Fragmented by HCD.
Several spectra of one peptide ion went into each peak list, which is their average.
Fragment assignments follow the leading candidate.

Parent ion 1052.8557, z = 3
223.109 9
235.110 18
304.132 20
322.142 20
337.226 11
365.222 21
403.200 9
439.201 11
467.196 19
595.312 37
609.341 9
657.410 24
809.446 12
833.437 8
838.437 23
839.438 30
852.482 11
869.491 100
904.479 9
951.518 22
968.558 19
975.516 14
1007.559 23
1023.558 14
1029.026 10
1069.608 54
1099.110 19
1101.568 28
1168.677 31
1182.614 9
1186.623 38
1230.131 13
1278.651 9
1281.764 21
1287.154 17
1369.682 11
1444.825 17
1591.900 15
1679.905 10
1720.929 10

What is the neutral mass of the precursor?
The neutral mass is 3155.545 Da, from (m/z − 1.00728) × 3.

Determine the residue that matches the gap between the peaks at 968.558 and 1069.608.
For a gap of 101.050, the match is threonine (T), with residue mass 101.048.

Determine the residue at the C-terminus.
Residue: arginine (R).

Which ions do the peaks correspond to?
y(6) = 657.410 | y(8) +PD = 869.491 | y(9) +V = 968.558 | y(10) +T = 1069.608 | y(11) +V = 1168.677 | y(12) +L = 1281.764 | y(13) +Y = 1444.825 | y(14) +F = 1591.900 | y(15) +E = 1720.929 | y(18)(2+) +PDL = 1023.558 | y(21)(2+) +PDN = 1186.623 | y(22)(2+) +S = 1230.131 | y(23)(2+) +N = 1287.154 | b(2) +AY = 235.110 | b(3) +S = 322.142 | y(23)-NH3(2+) = 1278.651 | b(3)-H2O = 304.132 | b(4)-H2O = 467.196

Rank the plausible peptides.
AYSYVNSPDNPDLEFYLVTVPDGKLSPR
Estimated probability: 0.99

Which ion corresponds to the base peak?
m/z 869.491 represents y(8), namely the last 8 residues (PDGKLSPR), charge 1+.

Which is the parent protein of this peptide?
Flavodoxin/ferredoxin--NADP reductase (fpr, P28861), residues 51 to 78.

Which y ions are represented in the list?
y6, y8, y9, y10, y11, y12, y13, y14, y15, y18, y21, y22 and y23.

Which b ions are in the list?
b2 and b3.